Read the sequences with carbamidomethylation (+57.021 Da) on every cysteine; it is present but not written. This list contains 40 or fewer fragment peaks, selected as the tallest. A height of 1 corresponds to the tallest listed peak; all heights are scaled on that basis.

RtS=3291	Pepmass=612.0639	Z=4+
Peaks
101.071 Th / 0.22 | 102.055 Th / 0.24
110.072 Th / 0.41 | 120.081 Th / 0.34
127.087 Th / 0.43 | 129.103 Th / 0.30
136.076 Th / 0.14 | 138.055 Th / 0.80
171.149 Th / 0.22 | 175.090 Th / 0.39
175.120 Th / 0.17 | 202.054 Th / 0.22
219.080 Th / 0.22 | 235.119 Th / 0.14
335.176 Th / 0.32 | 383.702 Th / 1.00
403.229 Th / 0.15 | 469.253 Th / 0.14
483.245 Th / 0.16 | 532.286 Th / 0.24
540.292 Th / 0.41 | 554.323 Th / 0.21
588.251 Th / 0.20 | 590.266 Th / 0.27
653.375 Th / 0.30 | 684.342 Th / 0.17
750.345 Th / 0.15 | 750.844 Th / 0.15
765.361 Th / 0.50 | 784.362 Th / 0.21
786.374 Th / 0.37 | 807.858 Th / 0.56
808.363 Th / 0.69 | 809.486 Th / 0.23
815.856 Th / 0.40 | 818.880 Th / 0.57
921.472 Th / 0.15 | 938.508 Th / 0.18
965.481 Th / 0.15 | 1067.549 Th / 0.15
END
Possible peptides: unidentified

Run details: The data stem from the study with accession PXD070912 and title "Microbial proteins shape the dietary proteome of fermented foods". Sample details: material: tempeh; extract: SDS lysate, S-Trap tryptic peptides. For digestion, trypsin was used. MS2 spectra: HCD, acquired on Orbitrap Exploris 480.